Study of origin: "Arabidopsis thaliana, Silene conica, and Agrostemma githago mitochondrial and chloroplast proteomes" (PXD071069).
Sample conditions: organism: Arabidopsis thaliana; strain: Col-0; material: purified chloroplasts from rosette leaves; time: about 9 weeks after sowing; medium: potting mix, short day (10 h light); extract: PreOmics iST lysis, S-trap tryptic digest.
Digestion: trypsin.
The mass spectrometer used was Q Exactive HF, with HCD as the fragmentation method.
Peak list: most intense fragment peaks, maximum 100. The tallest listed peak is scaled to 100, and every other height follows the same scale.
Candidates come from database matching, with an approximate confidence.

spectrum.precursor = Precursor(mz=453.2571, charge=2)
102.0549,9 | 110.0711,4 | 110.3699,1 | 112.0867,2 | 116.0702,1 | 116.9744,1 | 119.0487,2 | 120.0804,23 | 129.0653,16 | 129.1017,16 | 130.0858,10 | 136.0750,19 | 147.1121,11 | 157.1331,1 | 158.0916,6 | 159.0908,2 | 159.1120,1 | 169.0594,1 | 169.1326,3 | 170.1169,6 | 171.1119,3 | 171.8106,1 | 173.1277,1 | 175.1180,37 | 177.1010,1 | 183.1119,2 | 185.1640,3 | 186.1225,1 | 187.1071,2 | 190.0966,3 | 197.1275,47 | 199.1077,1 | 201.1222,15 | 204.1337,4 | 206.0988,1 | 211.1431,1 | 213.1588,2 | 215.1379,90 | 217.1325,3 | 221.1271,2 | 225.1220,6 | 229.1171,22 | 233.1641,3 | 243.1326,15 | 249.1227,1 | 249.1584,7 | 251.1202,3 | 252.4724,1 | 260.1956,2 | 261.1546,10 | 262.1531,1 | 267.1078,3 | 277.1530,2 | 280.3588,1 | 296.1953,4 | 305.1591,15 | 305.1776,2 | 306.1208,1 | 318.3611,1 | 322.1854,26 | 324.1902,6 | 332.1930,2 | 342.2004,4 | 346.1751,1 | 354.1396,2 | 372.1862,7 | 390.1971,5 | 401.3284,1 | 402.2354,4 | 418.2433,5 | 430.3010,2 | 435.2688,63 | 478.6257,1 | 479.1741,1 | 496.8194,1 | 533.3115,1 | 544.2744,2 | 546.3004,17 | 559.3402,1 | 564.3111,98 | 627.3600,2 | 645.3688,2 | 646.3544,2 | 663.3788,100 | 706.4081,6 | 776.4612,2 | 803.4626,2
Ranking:
1. EIVELFR, 0.99
Modified residues: none | Chemical formula: C42H68N10O12 | Monoisotopic mass: 904.5018 Da | Mass error: -2.4 ppm | Matched intensity: 70% | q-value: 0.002 | Order not fixed by the main ion series: none
Marked peaks: a1 (102.0549); immonium R-NH3 (112.0867); immonium F (120.0804); y1-NH3 (158.0916); y1 (175.1180); IV-CO internal (185.1640); VE-CO internal (201.1222); IV internal (213.1588); a2 (215.1379); b2-H2O (225.1220); VE internal (229.1171); b2 (243.1326); y2-NH3 (305.1591); y2 (322.1854); b3-H2O (324.1902); y5²⁺ (332.1930); b3 (342.2004); ELF internal (390.1971); y3-NH3 (418.2433); y3 (435.2688); y4-H2O (546.3004); y4 (564.3111); y5-H2O (645.3688); y5-NH3 (646.3544); y5 (663.3788); y6 (776.4612)